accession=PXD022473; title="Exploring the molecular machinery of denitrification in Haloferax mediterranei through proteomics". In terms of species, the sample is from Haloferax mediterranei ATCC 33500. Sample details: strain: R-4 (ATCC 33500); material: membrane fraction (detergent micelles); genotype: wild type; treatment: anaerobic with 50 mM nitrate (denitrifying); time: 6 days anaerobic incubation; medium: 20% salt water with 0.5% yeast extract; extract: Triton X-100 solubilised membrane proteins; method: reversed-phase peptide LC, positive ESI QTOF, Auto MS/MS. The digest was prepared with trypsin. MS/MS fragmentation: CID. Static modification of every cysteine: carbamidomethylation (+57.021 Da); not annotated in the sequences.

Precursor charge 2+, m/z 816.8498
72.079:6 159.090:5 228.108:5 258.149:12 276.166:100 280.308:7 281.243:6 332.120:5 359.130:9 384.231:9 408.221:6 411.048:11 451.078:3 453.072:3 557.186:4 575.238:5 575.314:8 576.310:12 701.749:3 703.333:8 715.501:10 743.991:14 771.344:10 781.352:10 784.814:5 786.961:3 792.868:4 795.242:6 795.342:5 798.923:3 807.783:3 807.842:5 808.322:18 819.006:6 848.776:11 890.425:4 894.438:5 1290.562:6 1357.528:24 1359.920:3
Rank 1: FNGDTGEWEALDTR, carrying a sodium ion in place of a proton (+21.982 Da) at an undetermined site
Conf.: very low, 35%
Neutral mass: 1631.685 Da
Peak assignments: 159.09 immonium W | 276.17 y2 | 575.31 y5 | 807.84 prec-H2O++ | 890.43 y7 | 1357.53 b12